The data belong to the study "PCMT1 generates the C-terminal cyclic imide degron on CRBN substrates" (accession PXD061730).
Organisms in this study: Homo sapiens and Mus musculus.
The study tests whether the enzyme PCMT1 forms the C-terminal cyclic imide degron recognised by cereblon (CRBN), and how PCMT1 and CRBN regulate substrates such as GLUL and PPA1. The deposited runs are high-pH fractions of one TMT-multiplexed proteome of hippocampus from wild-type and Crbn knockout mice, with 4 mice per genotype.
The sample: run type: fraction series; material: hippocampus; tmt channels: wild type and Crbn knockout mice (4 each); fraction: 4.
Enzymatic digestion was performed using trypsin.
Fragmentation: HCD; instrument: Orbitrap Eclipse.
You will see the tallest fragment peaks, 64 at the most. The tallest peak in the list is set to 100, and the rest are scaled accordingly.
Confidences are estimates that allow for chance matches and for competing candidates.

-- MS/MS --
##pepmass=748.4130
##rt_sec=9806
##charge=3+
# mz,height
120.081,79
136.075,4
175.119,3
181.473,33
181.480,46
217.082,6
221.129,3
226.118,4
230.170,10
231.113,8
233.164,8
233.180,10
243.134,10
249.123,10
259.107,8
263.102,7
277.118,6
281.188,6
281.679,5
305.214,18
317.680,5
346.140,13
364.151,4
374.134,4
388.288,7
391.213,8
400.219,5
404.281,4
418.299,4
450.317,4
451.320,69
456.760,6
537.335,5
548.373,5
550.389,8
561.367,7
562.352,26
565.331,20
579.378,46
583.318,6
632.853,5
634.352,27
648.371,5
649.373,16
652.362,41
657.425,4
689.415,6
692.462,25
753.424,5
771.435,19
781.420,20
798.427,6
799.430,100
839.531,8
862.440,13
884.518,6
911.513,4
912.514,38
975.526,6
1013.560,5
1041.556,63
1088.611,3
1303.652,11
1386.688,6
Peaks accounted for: y1 (451.320) | y2 (579.378) | y3 (692.462) | y4 (839.531) | b2 (565.331) | b3 (652.362) | b4 (799.430) | b5 (912.514) | b6 (1041.556) | b8 (1303.652) | y2-H2O (561.367) | y2-NH3 (562.352) | y2-NH3(2+) (281.679) | b3-H2O (634.352) | b4-H2O (781.420) | b9-H2O (1386.688) | a2 (537.335) | a4 (771.435) | a5 (884.518) | a6 (1013.560) | int(DT) (217.082) | int(TF-CO) (221.129) | int(TF-H2O) (231.113) | int(IE) (243.134) | int(TF) (249.123) | int(EF-H2O) (259.107) | int(FD) (263.102) | int(EF) (277.118) | int(FDT-H2O) (346.140) | int(FDT) (364.151) | immonium F (120.081) | immonium Y (136.075) | cleaved tag (305.214)
Possible identities: {"[TMTpro]-PYSFIEFDTFIQK[TMTpro]": 0.99}
Mods: a TMTpro tag on the N-terminus and a TMTpro tag on K13
Calculated mass: 2242.2171 Da
Error: +0.0 ppm
Explained intensity: 74%
Cleavages seen: 10 of 12
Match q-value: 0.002
Observed mass: 2242.217 Da